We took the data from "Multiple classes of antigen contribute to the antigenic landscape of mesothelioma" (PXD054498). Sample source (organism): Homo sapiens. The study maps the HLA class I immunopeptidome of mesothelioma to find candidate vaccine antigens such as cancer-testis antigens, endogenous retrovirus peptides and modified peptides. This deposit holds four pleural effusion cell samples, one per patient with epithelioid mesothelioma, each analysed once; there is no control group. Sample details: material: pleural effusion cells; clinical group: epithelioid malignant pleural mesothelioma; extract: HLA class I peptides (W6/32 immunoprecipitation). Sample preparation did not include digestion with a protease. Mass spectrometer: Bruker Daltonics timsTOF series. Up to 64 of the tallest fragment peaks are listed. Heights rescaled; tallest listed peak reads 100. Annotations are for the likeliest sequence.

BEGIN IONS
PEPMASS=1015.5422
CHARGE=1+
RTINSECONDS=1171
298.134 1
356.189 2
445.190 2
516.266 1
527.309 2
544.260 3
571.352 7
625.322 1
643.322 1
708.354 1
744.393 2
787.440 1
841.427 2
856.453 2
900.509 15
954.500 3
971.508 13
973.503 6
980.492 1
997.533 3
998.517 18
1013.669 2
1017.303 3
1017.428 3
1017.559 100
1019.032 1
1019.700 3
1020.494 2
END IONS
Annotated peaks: 571.352 y5, 787.440 y7, 900.509 y8, 445.190 b4, 544.260 b5, 643.322 b6, 841.427 b8, 625.322 b6-H2O, 516.266 a5, 997.533 precursor-H2O, 998.517 precursor-NH3
Assignment: DISEVVTPR
Conf.: 0.99
Alternative assignments: -
Elemental formula: C43H74N12O16 | Theoretical neutral mass: 1014.5346 Da | Bonds covered: 6 of 8 | Protein: Complement factor B (CFB, P00751) | Protein positions: 671-679 | Order taken from the database: S3-E4, T7-P8